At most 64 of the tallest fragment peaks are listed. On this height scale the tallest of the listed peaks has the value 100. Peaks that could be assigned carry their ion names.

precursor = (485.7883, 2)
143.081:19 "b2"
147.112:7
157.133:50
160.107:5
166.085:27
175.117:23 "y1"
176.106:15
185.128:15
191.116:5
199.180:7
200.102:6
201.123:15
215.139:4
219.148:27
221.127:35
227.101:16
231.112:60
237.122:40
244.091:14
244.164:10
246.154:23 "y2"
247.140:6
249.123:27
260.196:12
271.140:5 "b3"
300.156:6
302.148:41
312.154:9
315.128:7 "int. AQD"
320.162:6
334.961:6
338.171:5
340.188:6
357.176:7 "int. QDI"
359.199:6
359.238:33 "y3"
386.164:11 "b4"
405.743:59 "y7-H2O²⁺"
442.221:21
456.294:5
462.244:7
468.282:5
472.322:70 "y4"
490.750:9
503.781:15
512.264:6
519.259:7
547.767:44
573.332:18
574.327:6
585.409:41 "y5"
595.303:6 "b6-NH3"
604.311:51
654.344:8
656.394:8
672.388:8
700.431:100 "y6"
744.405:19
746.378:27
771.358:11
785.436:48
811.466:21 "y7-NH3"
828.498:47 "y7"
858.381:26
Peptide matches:
1. AAQDILLAR [99%]
Modifications: none
Precursor error: +1.4 ppm
Explained intensity: 36%
Bond coverage: 7 of 8
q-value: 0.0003
Protein match: Fructose-bisphosphate aldolase 1, chloroplastic (FBA1, Q9SJU4)
Position in protein: 359-367
Residues the ladder does not order: none

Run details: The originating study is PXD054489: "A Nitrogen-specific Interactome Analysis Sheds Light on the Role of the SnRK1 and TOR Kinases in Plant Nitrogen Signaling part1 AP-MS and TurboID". This one is from Arabidopsis thaliana. The sample: strain: PSB-D cell culture; material: cell suspension culture cells. Digest: trypsin. Instrument | Q Exactive.